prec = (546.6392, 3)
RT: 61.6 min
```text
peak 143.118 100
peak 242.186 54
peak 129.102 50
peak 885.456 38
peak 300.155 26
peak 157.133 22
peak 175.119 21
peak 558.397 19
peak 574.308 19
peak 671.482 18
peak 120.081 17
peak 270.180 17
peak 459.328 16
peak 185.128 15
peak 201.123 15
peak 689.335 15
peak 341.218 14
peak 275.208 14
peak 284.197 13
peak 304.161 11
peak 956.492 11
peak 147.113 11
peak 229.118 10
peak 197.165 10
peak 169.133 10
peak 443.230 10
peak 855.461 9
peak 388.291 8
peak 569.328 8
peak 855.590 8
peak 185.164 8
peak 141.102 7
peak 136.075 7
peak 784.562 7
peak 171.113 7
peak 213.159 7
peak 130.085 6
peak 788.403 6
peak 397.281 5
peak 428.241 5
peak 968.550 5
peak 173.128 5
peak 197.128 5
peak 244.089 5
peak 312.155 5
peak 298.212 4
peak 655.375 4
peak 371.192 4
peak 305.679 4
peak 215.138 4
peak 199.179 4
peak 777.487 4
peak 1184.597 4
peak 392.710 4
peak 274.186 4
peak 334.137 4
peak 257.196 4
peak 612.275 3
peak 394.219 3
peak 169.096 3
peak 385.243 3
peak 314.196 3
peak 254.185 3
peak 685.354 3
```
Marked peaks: y1 (175.119) | y2 (274.186) | y4 (574.308) | y5 (689.335) | y6 (788.403) | y7 (885.456) | y7++ (443.230) | y8 (956.492) | y10 (1184.597) | b1 (171.113) | b2 (270.180) | b3 (341.218) | b5 (569.328) | y3-NH3 (394.219) | a1 (143.118) | a2 (242.186) | AP-CO internal (141.102) | AI-CO internal (157.133) | AP internal (169.096) | PV-CO internal (169.133) | AI internal (185.128) | PV internal (197.128) | ID-CO internal (201.123) | ID internal (229.118) | VAI internal (284.197) | AID internal (300.155) | PVD internal (312.155) | PVDYH internal (612.275) | immonium Y (136.075)
Sequence: [+57.0215]-LVAIDIAPVDYHVR, good
Modifications: carbamidomethylation on the N-terminus
Formula: C75H120N20O21
Monoisotopic mass: 1636.8937 Da
Explained intensity: 62%
Bonds covered: 12 of 13
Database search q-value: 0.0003
Source protein: Esterase YbfF (ybfF, P75736)

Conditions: The analysed material came from Escherichia coli. Enzymatic digestion was performed using trypsin. Instrument = Q Exactive; fragmentation = HCD.